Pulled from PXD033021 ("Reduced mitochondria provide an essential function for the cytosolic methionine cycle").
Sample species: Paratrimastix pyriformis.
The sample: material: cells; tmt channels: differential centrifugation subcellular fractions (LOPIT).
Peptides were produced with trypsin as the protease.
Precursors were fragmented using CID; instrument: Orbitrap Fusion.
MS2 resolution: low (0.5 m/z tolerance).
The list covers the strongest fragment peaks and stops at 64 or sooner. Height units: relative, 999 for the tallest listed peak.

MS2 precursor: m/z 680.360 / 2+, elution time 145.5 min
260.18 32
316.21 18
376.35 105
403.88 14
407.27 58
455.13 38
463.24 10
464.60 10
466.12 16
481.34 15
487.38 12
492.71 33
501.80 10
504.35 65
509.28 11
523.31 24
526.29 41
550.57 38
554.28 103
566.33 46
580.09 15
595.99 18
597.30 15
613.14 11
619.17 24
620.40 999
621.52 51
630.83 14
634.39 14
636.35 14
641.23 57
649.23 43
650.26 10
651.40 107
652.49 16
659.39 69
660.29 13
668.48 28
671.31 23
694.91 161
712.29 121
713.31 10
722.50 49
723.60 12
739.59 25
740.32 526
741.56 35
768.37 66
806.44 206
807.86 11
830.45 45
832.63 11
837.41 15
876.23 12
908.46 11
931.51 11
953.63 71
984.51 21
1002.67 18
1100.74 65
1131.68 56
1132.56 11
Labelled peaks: 376.35: y1, 523.31: y2, 620.40: y3, 806.44: y4, 953.63: y5, 1100.74: y6, 260.18: b2, 407.27: b3, 554.28: b4, 740.32: b5, 984.51: b7, 722.50: b5-H2O, 526.29: a4, 712.29: a5, 621.52: y3 13C, 723.60: b5-H2O 13C
Hits:
#1 VC[Carbamidomethyl]FFWPFK[TMT6plex]	99%
Modifications: carbamidomethylation on C2 and a TMT 6/10/11-plex tag on K8
Elemental formula: C67[13C]4H95N12[15N]O12S
Theoretical neutral mass: 1358.7048 Da
Cleavages seen: 6 of 7
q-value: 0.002
Measured neutral mass: 1358.705 Da
Stretches of unproven order: V1-C2